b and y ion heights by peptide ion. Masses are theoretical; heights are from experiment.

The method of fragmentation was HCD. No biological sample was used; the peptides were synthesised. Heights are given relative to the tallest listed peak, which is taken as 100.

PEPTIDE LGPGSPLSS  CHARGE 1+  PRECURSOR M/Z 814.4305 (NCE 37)
193.082 18 y2
268.166 8 b3
306.166 7 y3
325.187 4 b4
403.219 100 y4
412.219 12 b5
490.251 9 y5
509.272 11 b6
622.356 3 b7
644.325 30 y7
701.346 9 y8

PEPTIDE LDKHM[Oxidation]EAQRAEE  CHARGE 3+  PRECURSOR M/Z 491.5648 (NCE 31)
148.060 16 y1
229.118 10 b2
247.640 2 b4²⁺
321.157 3 b5²⁺
385.679 6 b6²⁺
416.693 1 y7²⁺
485.227 4 b8²⁺
490.211 5 y8²⁺
494.272 4 b4
504.241 9 y4
558.741 32 y9²⁺
563.277 2 b9²⁺
598.796 2 b10²⁺
622.788 38 y10²⁺
632.300 23 y5
663.317 11 b11²⁺
680.302 100 y11²⁺
703.337 19 y6
832.380 13 y7
979.415 9 y8
1116.474 2 y9

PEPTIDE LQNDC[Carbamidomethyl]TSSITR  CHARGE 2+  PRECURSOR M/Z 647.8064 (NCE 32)
175.119 6 y1
242.150 32 b2
276.167 8 y2
356.193 3 b3
389.251 4 y3
412.700 2 y7²⁺
471.220 4 b4
476.283 7 y4
563.315 17 y5
591.264 2 y10²⁺
664.362 17 y6
824.393 27 y7
939.420 21 y8
1053.463 100 y9
1181.521 3 y10

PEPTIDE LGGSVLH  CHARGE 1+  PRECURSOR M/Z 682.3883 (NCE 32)
156.077 100 y1
269.161 76 y2
315.166 21 b4
368.229 19 y3
414.235 35 b5
512.283 7 y5
527.319 9 b6

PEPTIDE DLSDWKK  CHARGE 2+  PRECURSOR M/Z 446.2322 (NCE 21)
147.113 8 y1
229.118 41 b2
275.208 3 y2
316.150 4 b3
332.177 9 y5²⁺
388.719 40 y6²⁺
431.177 5 b4
461.287 13 y3
576.314 11 y4
617.257 3 b5
663.346 100 y5

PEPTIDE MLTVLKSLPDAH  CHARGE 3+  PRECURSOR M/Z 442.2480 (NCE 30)
156.077 81 y1
220.100 12 y4²⁺
227.114 61 y2
245.132 25 b2
342.141 11 y3
346.180 7 b3
384.206 17 y7²⁺
439.194 100 y4
440.748 22 y8²⁺
445.248 3 b4
490.282 12 y9²⁺
540.806 45 y10²⁺
549.815 4 b10²⁺
552.278 16 y5
558.332 2 b5
597.348 21 y11²⁺
639.310 50 y6
767.405 29 y7
773.459 5 b7
880.489 24 y8
979.557 3 y9

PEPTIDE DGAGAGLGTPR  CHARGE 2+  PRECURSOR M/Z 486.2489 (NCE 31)
173.056 47 b2
175.119 3 y1
244.093 24 b3
272.172 15 y2
301.114 19 b4
372.151 9 b5
373.219 6 y3
429.173 4 b6
430.241 54 y4
542.257 2 b7
543.325 18 y5
600.346 100 y6
671.383 27 y7
728.405 84 y8
799.442 5 y9

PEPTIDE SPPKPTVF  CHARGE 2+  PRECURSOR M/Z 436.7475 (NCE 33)
166.086 91 y1
185.092 69 b2
254.150 6 b5²⁺
265.155 22 y2
282.145 6 b3
304.674 1 b6²⁺
344.705 14 y6²⁺
366.202 3 y3
393.231 19 y7²⁺
410.240 6 b4
463.255 100 y4
591.350 27 y5
608.340 15 b6
688.403 97 y6
707.409 15 b7
785.456 4 y7

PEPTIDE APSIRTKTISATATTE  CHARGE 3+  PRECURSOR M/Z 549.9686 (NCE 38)
148.060 100 y1
169.097 14 b2
249.108 56 y2
256.129 14 b3
350.156 2 y3
369.213 1 b4
377.732 1 b7²⁺
428.256 6 b8²⁺
484.798 4 b9²⁺
525.314 8 b5
528.314 8 b10²⁺
563.833 7 b11²⁺
614.356 11 b12²⁺
626.362 3 b6
649.875 3 b13²⁺
754.457 6 b7
855.505 5 b8
968.589 6 b9
1055.621 4 b10
1126.658 3 b11
1227.706 3 b12

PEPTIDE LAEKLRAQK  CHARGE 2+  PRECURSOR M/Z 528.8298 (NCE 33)
147.113 25 y1
185.128 54 b2
314.171 9 b3
346.208 8 y3
372.248 23 y6²⁺
391.748 4 b7²⁺
436.769 63 y7²⁺
455.777 11 b8²⁺
472.288 100 y8²⁺
502.310 25 y4
555.350 5 b5
615.394 74 y5
711.451 8 b6
743.489 57 y6
872.531 82 y7
910.547 17 b8
943.568 30 y8

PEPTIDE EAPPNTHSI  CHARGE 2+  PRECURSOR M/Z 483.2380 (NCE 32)
110.071 3 imm. H
132.102 3 y1
201.087 7 b2
219.134 11 y2
334.672 11 y6²⁺
356.193 8 y3
383.198 100 y7²⁺
457.241 5 y4
571.283 5 y5
668.336 54 y6
765.389 36 y7

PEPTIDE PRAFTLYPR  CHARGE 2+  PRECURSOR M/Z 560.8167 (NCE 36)
175.119 35 y1
254.161 36 b2
272.172 26 y2
435.235 9 y3
512.290 20 y8²⁺
548.319 12 y4
573.314 16 b5
649.367 24 y5
686.398 49 b6
796.435 34 y6
849.462 61 b7
867.472 100 y7
946.515 9 b8